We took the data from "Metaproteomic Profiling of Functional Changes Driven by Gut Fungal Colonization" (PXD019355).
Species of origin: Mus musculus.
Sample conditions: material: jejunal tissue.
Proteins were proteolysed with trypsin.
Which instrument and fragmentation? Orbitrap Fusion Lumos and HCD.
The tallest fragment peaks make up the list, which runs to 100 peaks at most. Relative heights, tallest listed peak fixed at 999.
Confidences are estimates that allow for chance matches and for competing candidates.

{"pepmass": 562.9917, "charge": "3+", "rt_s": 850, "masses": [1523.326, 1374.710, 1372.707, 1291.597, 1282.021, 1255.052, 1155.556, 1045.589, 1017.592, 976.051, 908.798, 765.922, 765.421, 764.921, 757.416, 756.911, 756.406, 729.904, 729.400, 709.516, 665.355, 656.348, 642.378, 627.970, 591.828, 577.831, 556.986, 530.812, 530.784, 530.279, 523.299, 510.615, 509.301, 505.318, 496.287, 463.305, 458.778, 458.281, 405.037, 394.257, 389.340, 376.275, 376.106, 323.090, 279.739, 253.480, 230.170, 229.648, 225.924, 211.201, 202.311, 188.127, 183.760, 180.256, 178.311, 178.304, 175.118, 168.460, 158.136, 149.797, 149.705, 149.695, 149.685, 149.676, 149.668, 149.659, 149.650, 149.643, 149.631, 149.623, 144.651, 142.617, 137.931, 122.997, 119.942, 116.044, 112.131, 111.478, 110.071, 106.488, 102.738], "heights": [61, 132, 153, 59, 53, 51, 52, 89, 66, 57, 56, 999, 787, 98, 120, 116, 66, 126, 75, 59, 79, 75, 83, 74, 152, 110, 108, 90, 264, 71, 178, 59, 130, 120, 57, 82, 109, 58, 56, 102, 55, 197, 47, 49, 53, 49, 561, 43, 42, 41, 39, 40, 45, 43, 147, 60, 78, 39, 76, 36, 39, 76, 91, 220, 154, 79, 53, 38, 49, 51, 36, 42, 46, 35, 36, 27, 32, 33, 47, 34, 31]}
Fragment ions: y1 = 376.275, y2 = 505.318, y3 = 642.378, b3^2 = 394.257, b4^2 = 458.778, b5 = 1045.589, b5^2 = 523.299, b6^2 = 591.828, b7^2 = 656.348, a5 = 1017.592, precursor-H2O^3 = 556.986, imm H = 110.071, cleaved tag = 230.170
Assignment: (+229.16)-AK(+229.16)EEEHEK(+229.16)
ID confidence: 95%
PTMs: a TMT 6/10/11-plex tag on the N-terminus, a TMT 6/10/11-plex tag on K2 and a TMT 6/10/11-plex tag on K8
Calculated monoisotopic mass: 1685.9557 Da
Error: -1.4 ppm